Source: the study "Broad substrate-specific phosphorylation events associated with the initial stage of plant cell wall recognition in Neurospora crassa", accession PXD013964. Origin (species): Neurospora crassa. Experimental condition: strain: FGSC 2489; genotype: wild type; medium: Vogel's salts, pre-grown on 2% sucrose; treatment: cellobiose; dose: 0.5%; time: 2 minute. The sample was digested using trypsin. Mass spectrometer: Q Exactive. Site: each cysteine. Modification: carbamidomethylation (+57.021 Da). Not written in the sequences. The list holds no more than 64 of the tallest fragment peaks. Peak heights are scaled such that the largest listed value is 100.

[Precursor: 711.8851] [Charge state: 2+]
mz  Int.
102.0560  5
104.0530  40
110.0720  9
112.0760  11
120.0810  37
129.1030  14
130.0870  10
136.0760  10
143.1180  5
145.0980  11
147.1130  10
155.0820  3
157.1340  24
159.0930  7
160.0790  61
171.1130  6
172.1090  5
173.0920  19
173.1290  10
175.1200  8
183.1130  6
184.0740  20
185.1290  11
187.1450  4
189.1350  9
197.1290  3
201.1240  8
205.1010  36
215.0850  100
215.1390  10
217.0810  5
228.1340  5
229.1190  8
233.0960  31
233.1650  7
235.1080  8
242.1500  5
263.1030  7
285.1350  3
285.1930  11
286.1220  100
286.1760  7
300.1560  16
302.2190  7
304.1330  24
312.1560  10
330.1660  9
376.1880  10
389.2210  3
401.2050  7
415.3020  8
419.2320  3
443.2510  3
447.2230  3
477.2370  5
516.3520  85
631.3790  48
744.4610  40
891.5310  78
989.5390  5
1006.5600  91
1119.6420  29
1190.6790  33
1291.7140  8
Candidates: {"MTALDFIDTLIR(me)": "90%"}
Modifications: methylation on R12; Monoisotopic mass: 1421.7588 Da; Bonds covered: 10 of 11; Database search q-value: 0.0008; Source protein: Elongation factor 3 (NCU07922, Q7S9Z6)
Marked peaks: 104.0530 imm. M; 120.0810 imm. F; 145.0980 internal TA-CO; 155.0820 internal TA-H2O; 157.1340 internal AL-CO; 172.1090 y1-NH3; 173.0920 internal TA; 185.1290 internal AL; 187.1450 internal TL-CO; 189.1350 y1; 197.1290 internal TL-H2O; 201.1240 internal LD-CO; 205.1010 a2; 215.0850 b2-H2O; 215.1390 internal TL; 217.0810 internal DT; 229.1190 internal LD; 233.0960 b2; 235.1080 internal DF-CO; 263.1030 internal DF; 285.1930 y2-NH3; 286.1220 b3-H2O; 286.1760 internal TAL; 300.1560 internal ALD; 302.2190 y2; 304.1330 b3; 312.1560 internal IDT-H2O; 330.1660 internal IDT; 376.1880 internal LDF; 401.2050 internal TALD; 415.3020 y3; 443.2510 internal IDTL; 447.2230 internal ALDF; 477.2370 internal FIDT; 516.3520 y4; 631.3790 y5; 744.4610 y6; 891.5310 y7; 989.5390 y8-NH3; 1006.5600 y8; 1119.6420 y9; 1190.6790 y10